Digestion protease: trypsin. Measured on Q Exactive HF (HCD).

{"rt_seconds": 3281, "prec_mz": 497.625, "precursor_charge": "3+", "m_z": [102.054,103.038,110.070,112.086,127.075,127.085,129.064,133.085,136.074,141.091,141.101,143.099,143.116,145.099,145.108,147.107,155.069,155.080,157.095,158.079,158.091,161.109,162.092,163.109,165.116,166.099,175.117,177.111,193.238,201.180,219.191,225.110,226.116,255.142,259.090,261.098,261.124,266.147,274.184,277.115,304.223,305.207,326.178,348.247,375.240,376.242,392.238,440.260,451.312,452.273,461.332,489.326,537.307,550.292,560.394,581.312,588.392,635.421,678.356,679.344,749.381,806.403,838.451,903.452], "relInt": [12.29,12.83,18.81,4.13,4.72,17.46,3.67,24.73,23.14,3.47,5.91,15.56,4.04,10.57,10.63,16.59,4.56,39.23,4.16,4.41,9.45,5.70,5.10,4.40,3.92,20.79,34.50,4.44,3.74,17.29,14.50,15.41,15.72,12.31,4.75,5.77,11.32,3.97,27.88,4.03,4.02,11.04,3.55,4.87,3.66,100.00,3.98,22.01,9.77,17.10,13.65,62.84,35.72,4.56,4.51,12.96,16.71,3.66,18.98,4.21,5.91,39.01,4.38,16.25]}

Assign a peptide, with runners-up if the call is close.
[+304.2054]-ALVPGAGAFEVR
Confidence in the match: almost certain, 99%

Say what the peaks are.
y1 = 175.12, y2 = 274.18, y4 = 550.29, y6 = 678.36, y7 = 749.38, y8 = 806.40, y9 = 903.45, b1 = 376.24, b2 = 489.33, b3 = 588.39, y1-NH3 = 158.09, a1 = 348.25, a2 = 461.33, a3 = 560.39, int(PGA) = 226.12, imm. E = 102.05, imm. R-NH3 = 112.09, tag ion = 305.21

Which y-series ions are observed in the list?
y1, y2, y4, y6, y7, y8 and y9.

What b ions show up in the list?
b1, b2 and b3.